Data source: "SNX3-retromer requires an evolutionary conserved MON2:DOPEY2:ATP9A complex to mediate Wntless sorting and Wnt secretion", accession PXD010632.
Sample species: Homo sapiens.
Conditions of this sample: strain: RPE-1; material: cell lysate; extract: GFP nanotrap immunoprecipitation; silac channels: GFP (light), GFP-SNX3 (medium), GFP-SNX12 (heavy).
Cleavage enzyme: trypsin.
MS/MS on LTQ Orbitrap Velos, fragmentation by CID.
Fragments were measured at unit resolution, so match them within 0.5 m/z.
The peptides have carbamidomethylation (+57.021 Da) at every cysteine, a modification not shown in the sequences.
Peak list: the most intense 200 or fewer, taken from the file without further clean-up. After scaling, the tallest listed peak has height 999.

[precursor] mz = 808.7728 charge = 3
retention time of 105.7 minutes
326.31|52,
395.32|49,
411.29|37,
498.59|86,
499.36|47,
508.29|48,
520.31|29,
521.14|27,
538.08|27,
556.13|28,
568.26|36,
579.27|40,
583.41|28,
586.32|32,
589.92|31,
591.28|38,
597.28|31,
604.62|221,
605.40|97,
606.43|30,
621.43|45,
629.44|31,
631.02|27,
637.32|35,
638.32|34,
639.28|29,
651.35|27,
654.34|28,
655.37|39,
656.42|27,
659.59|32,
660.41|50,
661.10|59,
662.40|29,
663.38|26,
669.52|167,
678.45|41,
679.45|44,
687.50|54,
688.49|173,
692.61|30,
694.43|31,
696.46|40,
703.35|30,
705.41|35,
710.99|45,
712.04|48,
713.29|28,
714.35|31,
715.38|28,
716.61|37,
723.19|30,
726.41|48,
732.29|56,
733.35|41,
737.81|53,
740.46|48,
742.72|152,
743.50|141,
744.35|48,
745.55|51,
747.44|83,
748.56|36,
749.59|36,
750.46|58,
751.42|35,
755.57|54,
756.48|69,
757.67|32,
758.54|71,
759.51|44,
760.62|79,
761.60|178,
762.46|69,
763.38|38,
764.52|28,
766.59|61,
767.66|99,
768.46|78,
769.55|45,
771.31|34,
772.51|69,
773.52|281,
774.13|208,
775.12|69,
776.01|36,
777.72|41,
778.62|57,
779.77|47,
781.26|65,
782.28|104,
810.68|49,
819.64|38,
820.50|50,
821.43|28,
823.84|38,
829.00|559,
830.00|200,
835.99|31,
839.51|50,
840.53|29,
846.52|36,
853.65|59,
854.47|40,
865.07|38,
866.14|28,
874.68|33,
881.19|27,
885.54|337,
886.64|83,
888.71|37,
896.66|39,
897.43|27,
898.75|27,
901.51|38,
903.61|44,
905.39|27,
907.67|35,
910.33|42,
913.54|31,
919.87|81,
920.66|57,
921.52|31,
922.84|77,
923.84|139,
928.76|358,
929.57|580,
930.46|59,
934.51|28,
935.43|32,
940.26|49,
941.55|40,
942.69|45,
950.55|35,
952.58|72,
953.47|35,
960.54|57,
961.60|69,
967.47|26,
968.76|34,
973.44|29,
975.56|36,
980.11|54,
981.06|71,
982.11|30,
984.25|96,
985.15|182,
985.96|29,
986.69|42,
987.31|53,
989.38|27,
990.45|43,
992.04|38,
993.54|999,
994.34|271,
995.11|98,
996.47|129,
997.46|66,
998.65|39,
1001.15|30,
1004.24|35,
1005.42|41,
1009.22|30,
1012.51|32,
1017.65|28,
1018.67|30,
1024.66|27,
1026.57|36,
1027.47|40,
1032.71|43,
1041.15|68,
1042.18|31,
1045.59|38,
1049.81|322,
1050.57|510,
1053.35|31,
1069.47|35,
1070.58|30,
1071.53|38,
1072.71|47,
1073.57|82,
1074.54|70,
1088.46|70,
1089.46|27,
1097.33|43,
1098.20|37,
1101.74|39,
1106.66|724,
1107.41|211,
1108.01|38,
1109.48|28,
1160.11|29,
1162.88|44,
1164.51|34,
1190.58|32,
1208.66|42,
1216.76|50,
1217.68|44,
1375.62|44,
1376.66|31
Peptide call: VLLIESLATM[+15.9949]EPDSR[+6.0201]PELQEK[+4.0251]
Conf.: secure
Calculated monoisotopic mass: 2423.2863 Da; Protein's organism: Homo sapiens; Observed mass: 2423.297 Da; Stretches of unproven order: V1-L2, A8-T9, P12-D13, S14-R15, P16-K21
Fragment assignments:
mz,ion
747.44,y6
996.47,y8
1208.66,y10
604.62,y10(2+)
669.52,y11(2+)
742.72,y12(2+)
829.00,y14(2+)
885.54,y15(2+)
928.76,y16(2+)
993.54,y17(2+)
1049.81,y18(2+)
1106.66,y19(2+)
655.37,b6
919.87,y16-18(2+)
748.56,y6 M+1
997.46,y8 M+1